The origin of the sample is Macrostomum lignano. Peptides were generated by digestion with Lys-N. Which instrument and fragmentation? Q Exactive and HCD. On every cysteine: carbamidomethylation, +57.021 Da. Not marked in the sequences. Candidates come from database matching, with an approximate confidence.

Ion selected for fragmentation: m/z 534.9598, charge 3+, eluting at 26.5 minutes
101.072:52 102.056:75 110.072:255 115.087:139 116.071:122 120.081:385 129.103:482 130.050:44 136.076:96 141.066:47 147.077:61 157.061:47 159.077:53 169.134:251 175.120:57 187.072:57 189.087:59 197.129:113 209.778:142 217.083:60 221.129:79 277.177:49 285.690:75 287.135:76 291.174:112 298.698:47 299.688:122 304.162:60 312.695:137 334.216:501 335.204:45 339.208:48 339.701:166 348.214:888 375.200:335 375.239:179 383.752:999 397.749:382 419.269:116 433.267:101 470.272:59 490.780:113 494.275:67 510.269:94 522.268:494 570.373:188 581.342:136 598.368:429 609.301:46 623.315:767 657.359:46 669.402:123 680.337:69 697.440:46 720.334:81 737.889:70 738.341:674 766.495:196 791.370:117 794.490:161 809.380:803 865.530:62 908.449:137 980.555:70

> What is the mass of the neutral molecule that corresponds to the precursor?
1601.858 Da, i.e. (m/z − 1.00728) × 3.

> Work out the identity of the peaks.
m/z 304.162: y2
m/z 375.200: y3
m/z 522.268: y4
m/z 623.315: y5
m/z 738.341: y6
m/z 809.380: y7
m/z 908.449: y8
m/z 737.889: y13(2+)
m/z 598.368: b5
m/z 299.688: b5(2+)
m/z 348.214: b6(2+)
m/z 794.490: b7
m/z 397.749: b7(2+)
m/z 865.530: b8
m/z 433.267: b8(2+)
m/z 980.555: b9
m/z 490.780: b9(2+)
m/z 130.050: y1-H2O
m/z 287.135: y2-NH3
m/z 720.334: y6-H2O
m/z 791.370: y7-H2O
m/z 581.342: b5-NH3
m/z 291.174: b5-NH3(2+)
m/z 339.208: b6-H2O(2+)
m/z 339.701: b6-NH3(2+)
m/z 570.373: a5
m/z 766.495: a7
m/z 159.077: AD-CO internal
m/z 169.134: PV-CO internal
m/z 187.072: AD internal
m/z 189.087: DT-CO internal
m/z 197.129: PV internal
m/z 217.083: DT internal
m/z 470.272: LREA internal
m/z 102.056: E immonium
m/z 120.081: F immonium

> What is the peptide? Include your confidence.
KLREAPVADTFARE 99%